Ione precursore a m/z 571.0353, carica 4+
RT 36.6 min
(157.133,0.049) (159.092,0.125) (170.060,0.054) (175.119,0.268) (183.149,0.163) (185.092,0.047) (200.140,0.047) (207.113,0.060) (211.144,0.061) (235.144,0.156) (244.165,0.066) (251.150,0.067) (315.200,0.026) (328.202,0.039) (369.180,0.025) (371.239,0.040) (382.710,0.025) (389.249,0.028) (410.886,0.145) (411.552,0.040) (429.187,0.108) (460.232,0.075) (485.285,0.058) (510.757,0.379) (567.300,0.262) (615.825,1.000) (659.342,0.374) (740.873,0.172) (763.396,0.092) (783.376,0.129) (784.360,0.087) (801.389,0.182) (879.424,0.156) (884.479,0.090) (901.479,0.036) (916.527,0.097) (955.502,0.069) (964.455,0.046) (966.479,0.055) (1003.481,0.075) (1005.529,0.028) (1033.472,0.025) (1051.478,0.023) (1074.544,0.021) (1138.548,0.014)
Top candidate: [Gln->pyro-Glu]-QSLGSHGVVLEINYSSSIHDR
Confidence: possible, 60%
Close rivals: something unlisted (possible, 40%)
Fragment assignments: [(175.119, "y1"), (369.180, "b4"), (659.342, "b13++"), (740.873, "b14++"), (783.376, "y7-H2O"), (784.360, "y7-NH3"), (801.389, "y7"), (964.455, "y8")]

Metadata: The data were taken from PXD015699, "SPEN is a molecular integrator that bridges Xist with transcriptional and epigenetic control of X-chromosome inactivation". The biological material was derived from Mus musculus. Sample details: material: nuclear extract; extract: GFP-trap immunoprecipitate. The enzyme used for digestion was trypsin. Acquisition details: instrument Q Exactive HF-X, fragmentation HCD.